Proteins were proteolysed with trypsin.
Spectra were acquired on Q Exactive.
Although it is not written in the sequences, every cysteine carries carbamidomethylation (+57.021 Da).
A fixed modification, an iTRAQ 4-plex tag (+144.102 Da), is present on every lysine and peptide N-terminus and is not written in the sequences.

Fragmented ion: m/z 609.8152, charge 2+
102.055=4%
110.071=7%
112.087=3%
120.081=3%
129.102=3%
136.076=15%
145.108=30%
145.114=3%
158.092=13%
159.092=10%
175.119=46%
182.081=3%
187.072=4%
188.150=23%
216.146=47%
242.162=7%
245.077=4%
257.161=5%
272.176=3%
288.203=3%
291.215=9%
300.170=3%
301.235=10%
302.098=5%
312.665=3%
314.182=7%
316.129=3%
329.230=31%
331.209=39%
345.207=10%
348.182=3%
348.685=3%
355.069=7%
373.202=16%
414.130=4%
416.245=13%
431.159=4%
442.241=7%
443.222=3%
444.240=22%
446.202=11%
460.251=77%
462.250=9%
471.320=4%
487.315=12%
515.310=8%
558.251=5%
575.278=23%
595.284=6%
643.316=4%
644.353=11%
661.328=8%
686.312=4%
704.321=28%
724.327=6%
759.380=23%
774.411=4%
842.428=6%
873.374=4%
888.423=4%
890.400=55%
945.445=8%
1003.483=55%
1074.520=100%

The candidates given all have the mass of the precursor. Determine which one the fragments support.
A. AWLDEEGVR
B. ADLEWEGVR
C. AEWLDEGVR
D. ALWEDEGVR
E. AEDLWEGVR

D fits best.

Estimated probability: 0.99
What each peak is: 460.251 y4, 890.400 y7, 1003.483 y8, 216.146 b1, 175.119 y1, 331.209 y3, 329.230 b2, 145.108 intact tag, 704.321 y6, 575.278 y5, 759.380 b5, 188.150 a1, 158.092 y1-NH3, 487.315 a3, 644.353 b4, 159.092 immonium W, 301.235 a2, 515.310 b3, 945.445 b7, 314.182 y3-NH3, 442.241 y4-H2O, 302.098 internal DEG, 257.161 y2-NH3, 558.251 y5-NH3, 686.312 y6-H2O, 888.423 b6, 873.374 y7-NH3, 102.055 immonium E, 431.159 internal WED, 187.072 internal EG, 245.077 internal ED, 316.129 internal WE, 443.222 y4-NH3, 300.170 internal LW, 272.176 internal LW-CO, 112.087 immonium R-NH3